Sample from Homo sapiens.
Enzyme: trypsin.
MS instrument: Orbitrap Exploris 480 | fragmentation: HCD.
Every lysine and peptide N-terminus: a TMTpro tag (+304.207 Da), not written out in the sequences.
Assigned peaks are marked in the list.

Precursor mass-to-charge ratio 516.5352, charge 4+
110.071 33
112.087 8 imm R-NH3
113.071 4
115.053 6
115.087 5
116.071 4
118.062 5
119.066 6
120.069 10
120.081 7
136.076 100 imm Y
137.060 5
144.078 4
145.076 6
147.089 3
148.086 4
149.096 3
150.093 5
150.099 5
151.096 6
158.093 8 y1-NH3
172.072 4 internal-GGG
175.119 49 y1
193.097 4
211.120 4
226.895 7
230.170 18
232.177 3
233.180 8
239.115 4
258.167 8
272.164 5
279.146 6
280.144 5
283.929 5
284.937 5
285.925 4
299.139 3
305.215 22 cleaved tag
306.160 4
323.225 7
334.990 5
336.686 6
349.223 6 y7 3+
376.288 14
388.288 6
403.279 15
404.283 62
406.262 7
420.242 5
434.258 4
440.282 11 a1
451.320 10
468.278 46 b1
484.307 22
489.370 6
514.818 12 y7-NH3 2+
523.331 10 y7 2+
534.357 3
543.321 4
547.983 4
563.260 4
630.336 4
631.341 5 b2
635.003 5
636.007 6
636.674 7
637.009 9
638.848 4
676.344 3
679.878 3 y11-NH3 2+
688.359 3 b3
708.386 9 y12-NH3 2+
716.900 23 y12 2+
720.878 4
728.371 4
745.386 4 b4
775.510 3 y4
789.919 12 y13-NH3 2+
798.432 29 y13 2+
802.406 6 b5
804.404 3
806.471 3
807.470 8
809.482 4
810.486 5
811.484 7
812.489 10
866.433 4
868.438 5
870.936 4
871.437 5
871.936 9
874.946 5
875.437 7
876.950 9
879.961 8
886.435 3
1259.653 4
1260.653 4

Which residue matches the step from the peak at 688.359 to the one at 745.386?
The distance between the peaks is 57.027, which fits the residue mass of glycine (G), 57.021.

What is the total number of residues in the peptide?
A total of 14 residues.

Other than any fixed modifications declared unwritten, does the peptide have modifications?
Negative.

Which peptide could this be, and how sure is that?
#1 YYGGGSEGGRAPKR (99%)

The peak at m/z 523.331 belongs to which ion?
That's y7 2+ at m/z 523.331, in other words the last 7 residues (GGRAPKR), charge 2+.

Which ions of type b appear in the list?
b1, b2, b3, b4 and b5.

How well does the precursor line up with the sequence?
Theoretical m/z = 516.5374, thus error = -4.3 ppm.